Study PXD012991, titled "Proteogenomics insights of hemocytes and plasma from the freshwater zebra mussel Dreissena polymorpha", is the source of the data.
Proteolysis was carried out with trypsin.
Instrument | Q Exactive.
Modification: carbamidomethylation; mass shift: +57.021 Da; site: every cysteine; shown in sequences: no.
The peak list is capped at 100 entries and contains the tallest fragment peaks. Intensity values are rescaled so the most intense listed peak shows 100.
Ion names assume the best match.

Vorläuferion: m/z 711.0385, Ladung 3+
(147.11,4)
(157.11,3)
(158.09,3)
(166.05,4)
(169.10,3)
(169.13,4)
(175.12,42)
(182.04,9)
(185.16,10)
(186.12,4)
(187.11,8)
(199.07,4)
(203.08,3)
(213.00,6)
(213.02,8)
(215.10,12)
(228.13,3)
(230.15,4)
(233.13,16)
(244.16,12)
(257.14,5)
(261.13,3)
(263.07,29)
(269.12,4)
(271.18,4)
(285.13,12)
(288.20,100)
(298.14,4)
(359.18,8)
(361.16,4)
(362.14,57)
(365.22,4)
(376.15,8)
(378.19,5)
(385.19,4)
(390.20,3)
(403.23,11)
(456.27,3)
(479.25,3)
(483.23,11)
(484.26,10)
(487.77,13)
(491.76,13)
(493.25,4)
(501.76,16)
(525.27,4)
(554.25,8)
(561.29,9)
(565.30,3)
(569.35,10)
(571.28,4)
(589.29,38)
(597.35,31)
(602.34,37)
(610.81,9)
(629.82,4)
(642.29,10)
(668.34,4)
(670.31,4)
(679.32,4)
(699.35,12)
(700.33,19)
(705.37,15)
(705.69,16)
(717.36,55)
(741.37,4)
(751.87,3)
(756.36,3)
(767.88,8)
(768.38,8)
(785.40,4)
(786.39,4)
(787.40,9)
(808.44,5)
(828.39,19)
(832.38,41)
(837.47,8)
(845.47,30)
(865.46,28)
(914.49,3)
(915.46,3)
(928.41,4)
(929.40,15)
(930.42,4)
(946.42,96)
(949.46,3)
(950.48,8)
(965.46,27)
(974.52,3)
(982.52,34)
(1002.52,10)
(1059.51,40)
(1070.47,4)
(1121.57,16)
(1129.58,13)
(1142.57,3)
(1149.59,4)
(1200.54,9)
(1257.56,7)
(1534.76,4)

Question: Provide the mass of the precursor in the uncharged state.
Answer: It is 2130.094 Da, since (m/z − 1.00728) × 3 gives that value.

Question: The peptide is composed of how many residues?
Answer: Its length is 17 residues.

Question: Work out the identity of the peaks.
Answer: 175.12 (y1+ +R), 288.20 (y2+ +I), 602.34 (y4+ +WQ), 717.36 (y5+ +D), 845.47 (y6+ +K), 982.52 (y7+ +H), 491.76 (y7++), 1129.58 (y8+ +F), 565.30 (y8++), 1534.76 (y12+), 767.88 (y12++), 385.19 (b3+ +RNN), 484.26 (b4+ +V), 597.35 (b5+ +I), 808.44 (b7+ +PN), 865.46 (b8+ +G), 1002.52 (b9+ +H), 501.76 (b9++), 1149.59 (b10+ +F), 157.11 (y1-H2O+), 158.09 (y1-NH3+), 271.18 (y2-NH3+), 699.35 (y5-H2O+), 700.33 (y5-NH3+), 493.25 (b9-NH3++), 456.27 (a4+), 569.35 (a5+), 837.47 (a8+), 974.52 (a9+), 705.37 (prec-NH3+++), 269.12 (PNG internal), 768.38 (y12++ 13C)

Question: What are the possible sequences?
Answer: RNNVIPNGHFHKDWQIR, 0.99
Probable co-eluting peptide: VDM[Oxidation]INDQGEDIR (2+), giving 215.10 (b2+), 362.14 (b3+), 403.23 (y3+), 589.29 (y5+), 832.38 (y7+), 946.42 (y8+), 1059.51 (y9+)